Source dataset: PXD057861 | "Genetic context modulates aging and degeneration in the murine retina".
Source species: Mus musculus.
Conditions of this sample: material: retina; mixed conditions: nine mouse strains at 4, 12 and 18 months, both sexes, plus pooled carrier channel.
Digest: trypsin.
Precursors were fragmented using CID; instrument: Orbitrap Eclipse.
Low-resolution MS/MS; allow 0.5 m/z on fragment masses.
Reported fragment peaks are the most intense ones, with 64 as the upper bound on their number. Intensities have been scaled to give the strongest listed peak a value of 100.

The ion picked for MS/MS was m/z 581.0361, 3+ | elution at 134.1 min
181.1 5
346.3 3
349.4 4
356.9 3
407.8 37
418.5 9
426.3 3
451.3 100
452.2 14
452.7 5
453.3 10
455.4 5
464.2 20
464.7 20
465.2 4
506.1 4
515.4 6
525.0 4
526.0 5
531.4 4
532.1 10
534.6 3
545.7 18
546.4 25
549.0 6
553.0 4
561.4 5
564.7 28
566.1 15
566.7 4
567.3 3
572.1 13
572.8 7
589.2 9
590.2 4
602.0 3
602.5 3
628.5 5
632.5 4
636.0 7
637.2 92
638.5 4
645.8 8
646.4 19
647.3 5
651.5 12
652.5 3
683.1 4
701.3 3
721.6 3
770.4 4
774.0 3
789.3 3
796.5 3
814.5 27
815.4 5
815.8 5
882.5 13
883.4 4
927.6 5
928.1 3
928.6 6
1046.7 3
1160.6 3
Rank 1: [+304.2071]-IPLWIYSLK[+304.2071] - almost certain
Formula: C74[13C]14H139N13[15N]4O18
Calculated monoisotopic mass: 1740.0835 Da
Share of listed intensity explained: 54%
Bond coverage: 6 of 8
From protein: Volume-regulated anion channel subunit LRRC8A (Lrrc8a, Q80WG5)
Position in protein: 508-516
Neutral mass: 1740.086 Da
Cleavage: one end was not made by the enzyme
Fragment assignments:
451.3: y1
651.5: y3
418.5: b1
515.4: b2
628.5: b3
545.7: b6^2+
589.2: b7^2+
646.4: b8^2+
637.2: b8-H2O^2+
407.8: y4^2+ or b4^2+
464.2: y5^2+ or b5^2+
814.5: y4 or b4
452.2: y1 M+1
652.5: y3 M+1